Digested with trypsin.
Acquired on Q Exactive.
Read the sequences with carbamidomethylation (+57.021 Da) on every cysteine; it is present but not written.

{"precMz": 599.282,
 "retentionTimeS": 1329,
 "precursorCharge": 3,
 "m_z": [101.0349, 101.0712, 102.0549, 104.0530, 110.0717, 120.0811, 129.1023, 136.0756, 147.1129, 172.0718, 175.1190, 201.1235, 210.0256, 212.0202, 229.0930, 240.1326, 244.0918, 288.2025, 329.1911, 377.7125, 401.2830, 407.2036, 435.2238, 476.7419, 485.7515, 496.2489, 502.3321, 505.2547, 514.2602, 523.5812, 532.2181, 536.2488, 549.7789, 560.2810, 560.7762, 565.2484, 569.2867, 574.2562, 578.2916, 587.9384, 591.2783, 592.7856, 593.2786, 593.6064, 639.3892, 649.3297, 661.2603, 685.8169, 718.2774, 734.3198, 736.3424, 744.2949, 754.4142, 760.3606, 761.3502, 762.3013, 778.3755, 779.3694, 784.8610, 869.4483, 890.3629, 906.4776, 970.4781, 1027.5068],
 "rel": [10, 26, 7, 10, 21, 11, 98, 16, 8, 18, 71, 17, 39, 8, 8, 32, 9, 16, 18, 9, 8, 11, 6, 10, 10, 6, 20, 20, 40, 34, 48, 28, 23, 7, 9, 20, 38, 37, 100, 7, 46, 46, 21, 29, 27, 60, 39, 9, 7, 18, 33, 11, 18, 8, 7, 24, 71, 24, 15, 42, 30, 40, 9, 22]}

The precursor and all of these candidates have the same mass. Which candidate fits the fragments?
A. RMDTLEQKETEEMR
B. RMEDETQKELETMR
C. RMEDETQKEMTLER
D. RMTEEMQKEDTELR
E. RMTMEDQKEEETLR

RMEDETQKELETMR, candidate B.

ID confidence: confident
Fragment annotation: 175.1190 is y1; 407.2036 is y3; 536.2488 is y4; 649.3297 is y5; 778.3755 is y6; 906.4776 is y7; 532.2181 is b4; 661.2603 is b5; 762.3013 is b6; 890.3629 is b7; 574.2562 is b9++; 760.3606 is y6-H2O; 761.3502 is y6-NH3; 744.2949 is b6-H2O; 565.2484 is b9-H2O++; 593.2786 is precursor-H2O+++; 593.6064 is precursor-NH3+++; 101.0712 is Imm-Q; 102.0549 is Imm-E; 104.0530 is Imm-M